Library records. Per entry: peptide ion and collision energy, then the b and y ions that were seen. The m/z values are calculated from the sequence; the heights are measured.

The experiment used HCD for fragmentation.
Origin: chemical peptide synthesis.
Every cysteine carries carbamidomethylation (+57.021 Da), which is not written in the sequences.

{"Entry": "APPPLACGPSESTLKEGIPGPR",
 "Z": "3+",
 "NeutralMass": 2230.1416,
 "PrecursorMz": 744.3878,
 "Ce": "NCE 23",
 "ions": {"169.097": [28, "b2"],"266.150": [7, "b3"],"363.201": [1, "y7^2"],"363.203": [1, "b4"],"426.246": [4, "y4"],"427.248": [2, "y8^2"],"476.287": [1, "b5"],"483.790": [1, "y9^2"],"539.330": [1, "y5"],"547.324": [2, "b6"],"577.830": [3, "y11^2"],"596.352": [3, "y6"],"707.354": [1, "b7"],"725.394": [5, "y7"],"734.394": [1, "y14^2"],"762.904": [3, "y15^2"],"818.406": [2, "b16^2"],"842.920": [6, "y16^2"],"846.917": [1, "b17^2"],"853.489": [2, "y8"],"878.438": [4, "y17^2"],"903.459": [1, "b18^2"],"934.980": [2, "y18^2"],"983.507": [25, "y19^2"],"1032.033": [100, "y20^2"],"1077.503": [1, "b11"],"1265.583": [1, "b13"],"1378.667": [1, "b14"]}}

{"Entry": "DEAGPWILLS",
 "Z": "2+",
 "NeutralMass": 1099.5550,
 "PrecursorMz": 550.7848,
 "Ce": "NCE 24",
 "ions": {"106.050": [31, "y1"],"219.134": [62, "y2"],"245.077": [45, "b2"],"316.114": [10, "b3"],"656.267": [11, "b6"],"769.352": [92, "b7"],"785.456": [9, "y7"],"856.493": [7, "y8"],"882.436": [100, "b8"],"995.520": [8, "b9"]}}

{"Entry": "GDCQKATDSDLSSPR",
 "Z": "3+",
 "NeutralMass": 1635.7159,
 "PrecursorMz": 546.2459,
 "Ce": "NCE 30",
 "ions": {"173.056": [7, "b2"],"175.119": [3, "y1"],"223.622": [1, "y4^2"],"272.172": [7, "y2"],"280.164": [4, "y5^2"],"333.086": [6, "b3"],"359.204": [23, "y3"],"381.166": [1, "b7^2"],"438.679": [3, "b8^2"],"446.236": [100, "y4"],"461.145": [3, "b4"],"482.195": [2, "b9^2"],"489.230": [1, "y9^2"],"539.709": [6, "b10^2"],"559.320": [34, "y5"],"588.796": [5, "y11^2"],"652.826": [1, "y12^2"],"660.277": [8, "b6"],"674.347": [18, "y6"],"732.841": [8, "y13^2"],"761.379": [13, "y7"],"963.384": [2, "b9"],"977.453": [3, "y9"],"1048.491": [3, "y10"],"1078.411": [25, "b10"]}}

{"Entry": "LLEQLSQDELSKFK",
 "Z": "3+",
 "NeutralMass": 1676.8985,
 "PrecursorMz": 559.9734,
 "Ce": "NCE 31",
 "ions": {"147.113": [60, "y1"],"227.175": [80, "b2"],"294.181": [22, "y2"],"509.308": [21, "y4"],"541.280": [48, "y9^2"],"597.822": [29, "y10^2"],"661.851": [31, "y11^2"],"726.372": [100, "y12^2"],"751.435": [21, "y6"],"766.404": [43, "b13^2"],"782.914": [60, "y13^2"],"866.462": [27, "y7"],"1081.552": [44, "y9"],"1194.636": [21, "y10"]}}

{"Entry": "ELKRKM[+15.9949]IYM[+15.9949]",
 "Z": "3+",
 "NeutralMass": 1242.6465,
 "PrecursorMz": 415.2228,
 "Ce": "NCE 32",
 "ions": {"166.053": [100, "y1"],"243.134": [3, "b2"],"329.117": [13, "y2"],"458.276": [8, "b7^2"],"501.267": [6, "y7^2"],"527.330": [4, "b4"],"539.807": [10, "b8^2"],"557.809": [7, "y8^2"],"655.425": [5, "b5"]}}

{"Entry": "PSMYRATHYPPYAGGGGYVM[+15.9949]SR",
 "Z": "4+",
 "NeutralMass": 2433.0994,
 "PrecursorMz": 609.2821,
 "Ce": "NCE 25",
 "ions": {"175.119": [3, "y1"],"254.631": [10, "y4^2"],"262.151": [8, "y2"],"336.163": [24, "y5^2"],"364.673": [10, "y6^2"],"393.184": [17, "y7^2"],"402.190": [12, "b10^3"],"409.186": [43, "y3"],"421.695": [11, "y8^2"],"434.541": [3, "b11^3"],"450.206": [18, "y9^2"],"472.724": [5, "b8^2"],"485.724": [8, "y10^2"],"488.896": [15, "b12^3"],"508.255": [100, "y4"],"512.575": [19, "b13^3"],"531.582": [30, "b14^3"],"543.249": [9, "y15^3"],"550.589": [18, "b15^3"],"554.256": [26, "b9^2"],"569.596": [14, "b16^3"],"588.603": [10, "b17^3"],"602.782": [18, "b10^2"],"651.308": [8, "b11^2"],"664.309": [9, "y13^2"],"671.318": [26, "y5"],"728.340": [28, "y6"],"732.840": [51, "b12^2"],"768.359": [43, "b13^2"],"785.361": [17, "y7"],"796.869": [27, "b14^2"],"825.380": [22, "b15^2"],"842.383": [16, "y8"],"853.891": [16, "b16^2"],"882.402": [58, "b17^2"],"899.404": [25, "y9"],"900.412": [14, "y17^2"],"963.933": [18, "b18^2"],"970.441": [8, "y10"],"1107.504": [20, "b9"]}}

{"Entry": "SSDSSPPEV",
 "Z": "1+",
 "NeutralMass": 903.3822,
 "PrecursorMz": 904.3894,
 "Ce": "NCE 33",
 "ions": {"118.086": [1, "y1"],"175.071": [1, "b2"],"247.129": [1, "y2"],"290.098": [2, "b3"],"344.182": [22, "y3"],"377.130": [1, "b4"],"441.234": [100, "y4"],"464.162": [1, "b5"],"528.266": [2, "y5"],"561.215": [1, "b6"],"658.268": [1, "b7"],"787.310": [1, "b8"]}}

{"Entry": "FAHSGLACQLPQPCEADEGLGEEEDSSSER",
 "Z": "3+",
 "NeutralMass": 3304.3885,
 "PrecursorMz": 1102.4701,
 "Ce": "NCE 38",
 "ions": {"175.119": [37, "y1"],"304.162": [8, "y2"],"342.677": [3, "b7^2"],"356.172": [27, "b3"],"391.194": [9, "y3"],"422.692": [5, "b8^2"],"443.204": [16, "b4"],"478.226": [10, "y4"],"486.721": [2, "b9^2"],"500.225": [20, "b5"],"543.263": [2, "b10^2"],"565.258": [100, "y5"],"613.309": [41, "b6"],"680.285": [29, "y6"],"684.346": [42, "b7"],"809.327": [20, "y7"],"844.377": [24, "b8"],"938.370": [25, "y8"],"972.436": [49, "b9"],"1067.412": [11, "y9"],"1085.520": [39, "b10"],"1124.434": [66, "y10"],"1237.518": [10, "y11"],"1294.539": [37, "y12"],"1310.631": [9, "b12"],"1423.582": [22, "y13"],"1538.609": [11, "y14"],"1609.646": [12, "y15"],"1995.772": [5, "y18"]}}

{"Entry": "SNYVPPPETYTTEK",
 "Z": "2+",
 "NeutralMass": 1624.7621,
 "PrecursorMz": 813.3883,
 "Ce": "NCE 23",
 "ions": {"202.082": [9, "b2"],"365.146": [48, "b3"],"464.214": [24, "b4"],"484.732": [1, "y8^2"],"533.259": [3, "y9^2"],"561.267": [1, "b5"],"581.785": [55, "y10^2"],"631.319": [3, "y11^2"],"641.314": [1, "y5"],"742.362": [1, "y6"],"968.457": [2, "y8"],"1065.510": [5, "y9"],"1162.563": [100, "y10"],"1261.631": [3, "y11"],"1424.694": [1, "y12"]}}